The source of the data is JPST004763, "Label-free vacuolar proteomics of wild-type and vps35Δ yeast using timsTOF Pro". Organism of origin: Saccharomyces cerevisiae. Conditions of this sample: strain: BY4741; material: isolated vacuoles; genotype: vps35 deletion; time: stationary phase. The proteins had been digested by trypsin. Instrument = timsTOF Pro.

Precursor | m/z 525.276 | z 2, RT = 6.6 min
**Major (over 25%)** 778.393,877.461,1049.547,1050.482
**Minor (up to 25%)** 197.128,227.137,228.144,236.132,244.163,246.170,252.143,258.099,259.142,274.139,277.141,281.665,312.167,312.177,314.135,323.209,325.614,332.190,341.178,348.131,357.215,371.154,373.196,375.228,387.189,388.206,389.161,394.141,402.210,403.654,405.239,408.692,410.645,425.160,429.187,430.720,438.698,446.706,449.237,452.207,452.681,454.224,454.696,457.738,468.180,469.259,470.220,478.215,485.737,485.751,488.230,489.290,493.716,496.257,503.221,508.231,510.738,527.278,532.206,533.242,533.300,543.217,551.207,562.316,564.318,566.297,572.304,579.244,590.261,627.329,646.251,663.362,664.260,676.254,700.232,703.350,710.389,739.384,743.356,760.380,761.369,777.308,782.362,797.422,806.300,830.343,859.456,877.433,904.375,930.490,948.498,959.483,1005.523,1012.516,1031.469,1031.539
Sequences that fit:
  TAVDTIHHR (near certain)
Chemical formula: C44H72N16O14; Bonds covered: 7 of 8; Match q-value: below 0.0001; Precursor neutral mass: 1048.537 Da; Order not fixed by the main ion series: H8-R9
Peak assignments: 312.177 is y2, 449.237 is y3, 562.316 is y4, 281.665 is y4 2+, 663.362 is y5, 332.190 is y5 2+, 778.393 is y6, 877.461 is y7, 948.498 is y8, 387.189 is b4, 488.230 is b5, 760.380 is y6-H2O, 761.369 is y6-NH3, 859.456 is y7-H2O, 430.720 is y7-NH3 2+, 930.490 is y8-H2O, 470.220 is b5-H2O, 244.163 is a3, 1049.547 is precursor, 388.206 is IHH internal